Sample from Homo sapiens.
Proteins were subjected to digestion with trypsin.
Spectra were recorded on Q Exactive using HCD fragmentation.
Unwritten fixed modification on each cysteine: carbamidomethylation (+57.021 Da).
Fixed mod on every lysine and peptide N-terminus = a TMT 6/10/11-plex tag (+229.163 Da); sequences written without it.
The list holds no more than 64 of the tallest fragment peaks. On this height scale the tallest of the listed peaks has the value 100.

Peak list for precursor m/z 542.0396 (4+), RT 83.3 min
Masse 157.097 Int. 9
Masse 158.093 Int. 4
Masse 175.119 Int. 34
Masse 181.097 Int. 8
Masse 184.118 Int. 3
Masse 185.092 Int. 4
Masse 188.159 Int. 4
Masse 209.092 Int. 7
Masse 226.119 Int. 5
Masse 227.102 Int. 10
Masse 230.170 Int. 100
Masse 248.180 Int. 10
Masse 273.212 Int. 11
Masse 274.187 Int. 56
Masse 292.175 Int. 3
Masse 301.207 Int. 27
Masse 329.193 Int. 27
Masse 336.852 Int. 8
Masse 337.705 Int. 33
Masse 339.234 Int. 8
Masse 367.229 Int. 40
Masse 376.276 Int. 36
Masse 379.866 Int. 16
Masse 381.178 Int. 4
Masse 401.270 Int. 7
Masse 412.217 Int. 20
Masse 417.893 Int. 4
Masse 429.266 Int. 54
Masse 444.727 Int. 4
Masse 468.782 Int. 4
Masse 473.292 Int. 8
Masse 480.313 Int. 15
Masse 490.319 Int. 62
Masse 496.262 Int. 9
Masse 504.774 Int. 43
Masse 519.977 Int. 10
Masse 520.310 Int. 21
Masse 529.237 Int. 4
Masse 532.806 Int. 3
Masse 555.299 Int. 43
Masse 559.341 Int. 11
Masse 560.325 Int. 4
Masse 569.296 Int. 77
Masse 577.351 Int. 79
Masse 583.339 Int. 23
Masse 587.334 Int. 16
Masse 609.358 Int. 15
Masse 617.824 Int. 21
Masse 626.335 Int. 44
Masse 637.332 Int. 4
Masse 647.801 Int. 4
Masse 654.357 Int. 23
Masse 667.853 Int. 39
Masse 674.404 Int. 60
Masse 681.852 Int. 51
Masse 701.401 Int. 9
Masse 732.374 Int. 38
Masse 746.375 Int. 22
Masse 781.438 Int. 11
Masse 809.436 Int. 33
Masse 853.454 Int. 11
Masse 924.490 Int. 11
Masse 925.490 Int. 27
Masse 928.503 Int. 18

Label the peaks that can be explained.
- 376.276: y(1)
- 490.319: y(2)
- 577.351: y(3)
- 674.404: y(4)
- 337.705: y(4)(2+)
- 367.229: b(1)
- 184.118: b(1)(2+)
- 480.313: b(2)
- 609.358: b(3)
- 504.774: b(6)(2+)
- 336.852: b(6)(3+)
- 569.296: b(7)(2+)
- 379.866: b(7)(3+)
- 617.824: b(8)(2+)
- 412.217: b(8)(3+)
- 681.852: b(9)(2+)
- 746.375: b(10)(2+)
- 473.292: y(2)-NH3
- 559.341: y(3)-H2O
- 560.325: y(3)-NH3
- 329.193: y(4)-NH3(2+)
- 496.262: b(6)-NH3(2+)
- 339.234: a(1)
- 157.097: int. PS-CO
- 185.092: int. PS
- 209.092: int. EP-H2O
- 226.119: int. PQ
- 227.102: int. EP
- 529.237: int. EQRD
- 230.170: cleaved tag

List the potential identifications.
- HLEQRDEPQEPSNK (99%)